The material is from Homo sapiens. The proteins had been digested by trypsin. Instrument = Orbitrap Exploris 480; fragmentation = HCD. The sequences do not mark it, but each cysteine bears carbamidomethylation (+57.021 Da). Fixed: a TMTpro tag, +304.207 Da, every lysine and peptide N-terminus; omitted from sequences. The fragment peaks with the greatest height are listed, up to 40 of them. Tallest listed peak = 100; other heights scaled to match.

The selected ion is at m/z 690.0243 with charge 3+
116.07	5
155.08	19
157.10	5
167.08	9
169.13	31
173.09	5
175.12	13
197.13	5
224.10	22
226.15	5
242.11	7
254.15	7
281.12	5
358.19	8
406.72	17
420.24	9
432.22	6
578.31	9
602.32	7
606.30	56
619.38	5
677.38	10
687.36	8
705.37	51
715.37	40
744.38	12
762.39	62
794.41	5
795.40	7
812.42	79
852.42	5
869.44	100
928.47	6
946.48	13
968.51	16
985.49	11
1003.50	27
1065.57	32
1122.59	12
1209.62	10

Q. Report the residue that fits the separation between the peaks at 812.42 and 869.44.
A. The spacing of 57.02 matches glycine (G), whose residue mass is 57.02.

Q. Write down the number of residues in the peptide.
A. Residues: 19.

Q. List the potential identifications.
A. DGEVGPSGPVGPP[Oxidation]GLAGER
Confidence in the match: probable, 90%

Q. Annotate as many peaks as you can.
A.
175.12,y1+
432.22,y4+
602.32,y6+
715.37,y7+
358.19,y7++
812.42,y8+
406.72,y8++
869.44,y9+
968.51,y10+
1065.57,y11+
1122.59,y12+
1209.62,y13+
420.24,b1+
606.30,b3+
705.37,b4+
762.39,b5+
946.48,b7+
1003.50,b8+
794.41,y8-H2O+
795.40,y8-NH3+
852.42,y9-NH3+
687.36,b4-H2O+
744.38,b5-H2O+
928.47,b7-H2O+
985.49,b8-H2O+
578.31,a3+
677.38,a4+
155.08,internal GP
157.10,internal VG
169.13,internal PV-CO
197.13,internal PV
224.10,internal GPS-H2O
242.11,internal GPS
254.15,internal VGP